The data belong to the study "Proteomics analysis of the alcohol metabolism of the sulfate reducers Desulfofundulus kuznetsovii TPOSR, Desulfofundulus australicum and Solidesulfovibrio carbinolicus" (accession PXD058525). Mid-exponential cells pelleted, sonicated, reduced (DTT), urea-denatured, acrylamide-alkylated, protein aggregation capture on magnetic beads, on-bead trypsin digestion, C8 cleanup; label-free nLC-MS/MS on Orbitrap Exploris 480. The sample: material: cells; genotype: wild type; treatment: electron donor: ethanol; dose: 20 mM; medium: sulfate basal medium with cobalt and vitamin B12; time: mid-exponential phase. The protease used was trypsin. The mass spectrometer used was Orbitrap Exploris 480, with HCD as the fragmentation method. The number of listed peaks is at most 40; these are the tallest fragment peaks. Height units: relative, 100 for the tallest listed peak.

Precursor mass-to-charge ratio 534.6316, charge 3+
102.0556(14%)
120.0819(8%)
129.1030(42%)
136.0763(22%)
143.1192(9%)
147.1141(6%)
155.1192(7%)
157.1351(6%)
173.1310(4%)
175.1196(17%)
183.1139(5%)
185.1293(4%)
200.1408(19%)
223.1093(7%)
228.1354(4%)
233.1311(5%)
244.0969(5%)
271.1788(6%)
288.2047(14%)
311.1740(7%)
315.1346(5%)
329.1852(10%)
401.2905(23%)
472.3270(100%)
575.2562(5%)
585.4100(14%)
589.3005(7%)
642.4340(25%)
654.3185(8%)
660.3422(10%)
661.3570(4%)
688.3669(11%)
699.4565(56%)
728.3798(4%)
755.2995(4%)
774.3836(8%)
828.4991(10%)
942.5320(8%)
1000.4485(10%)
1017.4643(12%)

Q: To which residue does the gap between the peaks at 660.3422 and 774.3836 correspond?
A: Here the gap is 114.0414, a match for asparagine (N) with its residue mass of 114.0429.

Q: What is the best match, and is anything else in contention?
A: AKEPYANEGGIAILR (confident)

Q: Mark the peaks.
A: 102.06 -> Imm-E | 136.08 -> Imm-Y | 157.14 -> internal IA-CO | 175.12 -> y1 | 183.11 -> b2-NH3 | 185.13 -> internal IA | 200.14 -> b2 | 228.14 -> internal GGI | 271.18 -> y2-NH3 | 288.20 -> y2 | 311.17 -> b3-H2O | 315.13 -> internal ANE | 329.19 -> b3 | 401.29 -> y3 | 472.33 -> y4 | 585.41 -> y5 | 589.30 -> b5 | 642.43 -> y6 | 660.34 -> b6 | 699.46 -> y7 | 774.38 -> b7 | 828.50 -> y8 | 942.53 -> y9 | 1000.45 -> b10-NH3 | 1017.46 -> b10

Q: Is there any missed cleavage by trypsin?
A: 1, namely after K2.

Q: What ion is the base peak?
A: Peak m/z 472.3270 -> y4: the last 4 residues (AILR), charge 1+.

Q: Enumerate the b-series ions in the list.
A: b2, b3, b5, b6, b7 and b10.